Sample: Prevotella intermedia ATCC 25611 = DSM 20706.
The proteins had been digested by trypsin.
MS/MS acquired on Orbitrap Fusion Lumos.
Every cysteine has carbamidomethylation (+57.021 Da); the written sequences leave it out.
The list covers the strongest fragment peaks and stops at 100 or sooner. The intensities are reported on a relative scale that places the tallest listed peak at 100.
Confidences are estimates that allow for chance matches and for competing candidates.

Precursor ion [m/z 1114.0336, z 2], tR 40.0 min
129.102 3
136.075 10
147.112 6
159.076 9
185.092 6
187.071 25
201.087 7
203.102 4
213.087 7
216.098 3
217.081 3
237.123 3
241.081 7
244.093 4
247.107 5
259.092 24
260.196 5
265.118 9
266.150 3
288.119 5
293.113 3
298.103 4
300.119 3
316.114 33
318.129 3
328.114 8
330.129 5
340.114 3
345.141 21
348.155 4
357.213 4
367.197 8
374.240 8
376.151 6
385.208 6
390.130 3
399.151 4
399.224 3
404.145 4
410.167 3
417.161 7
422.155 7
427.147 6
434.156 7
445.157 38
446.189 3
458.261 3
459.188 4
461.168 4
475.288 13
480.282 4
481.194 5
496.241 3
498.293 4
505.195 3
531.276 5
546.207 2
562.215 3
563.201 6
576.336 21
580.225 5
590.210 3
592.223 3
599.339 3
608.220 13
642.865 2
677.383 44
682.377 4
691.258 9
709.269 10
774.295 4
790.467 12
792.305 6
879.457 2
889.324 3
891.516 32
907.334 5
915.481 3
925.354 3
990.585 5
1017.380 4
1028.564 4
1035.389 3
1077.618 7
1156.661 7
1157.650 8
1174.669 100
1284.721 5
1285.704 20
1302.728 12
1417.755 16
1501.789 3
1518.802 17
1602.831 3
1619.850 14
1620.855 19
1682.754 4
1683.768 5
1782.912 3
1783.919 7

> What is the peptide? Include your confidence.
#1 DAEEYTTDQPSVTITTTNLK [secure, 99%]

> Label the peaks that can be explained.
1174.67 [y11], 677.38 [y6], 445.16 [b4], 316.11 [b3], 891.52 [y8], 187.07 [b2], 259.09 [int. EE], 576.34 [y5], 345.14 [int. TDQ], 1285.70 [y12-NH3], 1620.86 [y15 M+1], 1518.80 [y14], 1417.76 [y13], 1619.85 [y15], 475.29 [y4], 608.22 [b5], 1302.73 [y12], 790.47 [y7], 709.27 [b6], 136.08 [immonium Y], 159.08 [a2], 691.26 [b6-H2O], 265.12 [int. YT], 1157.65 [y11-NH3], 374.24 [y3], 417.16 [a4], 201.09 [int. AE], 1077.62 [y10], 241.08 [int. EE-H2O], 1783.92 [y16 M+1], 1156.66 [y11-H2O], 422.16 [int. EEY], 385.21 [int. PSVT], 792.31 [b7-H2O], 427.15 [b4-H2O], 185.09 [int. PS], 147.11 [y1], 580.23 [a5], 330.13 [int. AEE], 247.11 [int. YT-H2O], 288.12 [a3], 260.20 [y2], 481.19 [int. YTTD], 907.33 [b8-H2O], 1284.72 [y12-H2O], 990.59 [y9], 298.10 [b3-H2O], 404.15 [int. EEY-H2O], 244.09 [int. DQ], 498.29 [int. PSVTI], 357.21 [y3-NH3], 203.10 [int. TT], 1501.79 [y14-NH3], 1782.91 [y16], 237.12 [int. YT-CO], 300.12 [int. TTD-H2O], 1602.83 [y15-NH3], 446.19 [int. TTDQ], 318.13 [int. TTD], 1035.39 [b9-H2O], 129.10 [y1-H2O], 458.26 [y4-NH3], 217.08 [int. TD], 590.21 [b5-H2O], 216.10 [int. TN], 599.34 [int. PSVTIT], 293.11 [int. EY], 642.87 [y12-H2O++]

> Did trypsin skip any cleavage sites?
None were missed.

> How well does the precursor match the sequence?
The expected m/z is 1114.0343, making the error -0.6 ppm.

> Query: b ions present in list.
b2, b3, b4, b5 and b6.

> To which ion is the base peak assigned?
m/z 1174.669, ion y11, the last 11 residues (PSVTITTTNLK), charge 1+.